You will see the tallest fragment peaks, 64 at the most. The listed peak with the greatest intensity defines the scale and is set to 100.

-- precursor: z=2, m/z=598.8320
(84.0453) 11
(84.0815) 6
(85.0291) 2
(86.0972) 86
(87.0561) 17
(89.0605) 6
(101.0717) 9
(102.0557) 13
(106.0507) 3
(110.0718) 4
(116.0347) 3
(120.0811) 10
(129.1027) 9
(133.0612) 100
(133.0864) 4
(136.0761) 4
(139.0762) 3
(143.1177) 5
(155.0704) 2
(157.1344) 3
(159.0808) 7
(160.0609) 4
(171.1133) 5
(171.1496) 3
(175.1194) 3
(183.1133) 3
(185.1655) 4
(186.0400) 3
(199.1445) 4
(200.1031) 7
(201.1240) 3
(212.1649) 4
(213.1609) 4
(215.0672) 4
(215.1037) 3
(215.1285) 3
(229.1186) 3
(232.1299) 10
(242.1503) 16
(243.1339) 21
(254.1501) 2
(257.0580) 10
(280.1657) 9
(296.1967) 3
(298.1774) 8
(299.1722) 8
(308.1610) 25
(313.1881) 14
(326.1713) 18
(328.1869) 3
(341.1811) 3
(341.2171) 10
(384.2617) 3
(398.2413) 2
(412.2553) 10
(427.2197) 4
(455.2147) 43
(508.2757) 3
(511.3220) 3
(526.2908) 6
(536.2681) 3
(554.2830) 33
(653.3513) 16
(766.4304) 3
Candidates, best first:
1. (pyro)-QTIEVVLQAVN 0.99
Modifications: cyclisation to pyroglutamate on the N-terminus
Share of listed intensity explained: 81%
Cleavages seen: 7 of 10
Species: Nitrospira moscoviensis
Neutral mass: 1195.649 Da
Identified fragments: 84.0453 -> a1, 86.0972 -> L/I immonium, 87.0561 -> N immonium, 101.0717 -> Q immonium, 102.0557 -> E immonium, 116.0347 -> y1-NH3, 133.0612 -> y1, 143.1177 -> int(AV-CO), 171.1133 -> int(AV), 171.1496 -> int(VV-CO), 185.1655 -> int(VL-CO), 199.1445 -> int(VV), 200.1031 -> int(QA), 201.1240 -> int(EV-CO), 213.1609 -> int(VL), 215.1037 -> y2-NH3, 229.1186 -> int(EV), 232.1299 -> y2, 242.1503 -> int(LQ), 243.1339 -> int(IE), 298.1774 -> a3, 299.1722 -> int(QAV), 308.1610 -> b3-H2O, 313.1881 -> int(LQA), 326.1713 -> b3, 328.1869 -> int(EVV), 341.2171 -> int(VLQ), 412.2553 -> int(VLQA), 427.2197 -> a4, 455.2147 -> b4, 526.2908 -> a5, 536.2681 -> b5-H2O, 554.2830 -> b5, 653.3513 -> b6, 766.4304 -> b7

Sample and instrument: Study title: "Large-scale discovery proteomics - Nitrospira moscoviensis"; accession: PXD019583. This one is from Nitrospira moscoviensis. The sample: strain: M-1; genome: NZ_CP011801.1; material: cells; medium: NOB mineral salts medium with nitrite; setting: membrane bioreactor, steady state; extract: membrane protein fraction (DDM solubilised). Proteolytic enzyme: trypsin. The peptides were measured on Q Exactive.